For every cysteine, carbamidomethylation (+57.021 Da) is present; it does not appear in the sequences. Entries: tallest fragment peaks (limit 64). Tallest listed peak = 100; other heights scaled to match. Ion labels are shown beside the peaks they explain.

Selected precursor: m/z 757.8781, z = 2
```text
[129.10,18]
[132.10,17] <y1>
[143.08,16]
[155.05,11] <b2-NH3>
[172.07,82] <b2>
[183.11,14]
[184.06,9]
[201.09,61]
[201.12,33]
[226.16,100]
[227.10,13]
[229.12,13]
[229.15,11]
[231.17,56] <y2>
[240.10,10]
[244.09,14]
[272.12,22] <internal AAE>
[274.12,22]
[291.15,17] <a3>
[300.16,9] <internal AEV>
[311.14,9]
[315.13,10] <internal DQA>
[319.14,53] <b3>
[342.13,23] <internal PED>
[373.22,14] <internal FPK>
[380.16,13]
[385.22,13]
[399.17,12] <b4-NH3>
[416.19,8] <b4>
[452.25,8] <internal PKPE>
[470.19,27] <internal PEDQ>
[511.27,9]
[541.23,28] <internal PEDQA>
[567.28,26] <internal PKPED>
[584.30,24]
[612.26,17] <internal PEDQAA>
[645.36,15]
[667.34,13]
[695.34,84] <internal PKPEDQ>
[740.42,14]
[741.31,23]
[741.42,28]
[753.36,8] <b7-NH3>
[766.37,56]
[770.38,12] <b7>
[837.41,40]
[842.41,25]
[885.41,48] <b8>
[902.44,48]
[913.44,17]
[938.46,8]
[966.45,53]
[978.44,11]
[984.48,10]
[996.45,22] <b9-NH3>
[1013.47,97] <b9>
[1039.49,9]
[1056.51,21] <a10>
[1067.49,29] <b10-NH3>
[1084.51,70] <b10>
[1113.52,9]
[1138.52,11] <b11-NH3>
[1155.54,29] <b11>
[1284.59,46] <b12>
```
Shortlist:
* GNFPKPEDQAAEVL | almost certain
PTMs: none
Elemental formula: C67H103N17O23
Monoisotopic mass: 1513.7413 Da
Backbone bonds with an ion: 10 of 13
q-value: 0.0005
Termini: one end was not made by the enzyme
Stretches of unproven order: G1-N2, K5-E7

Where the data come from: Biological source: Caenorhabditis elegans. The digest was prepared with chymotrypsin.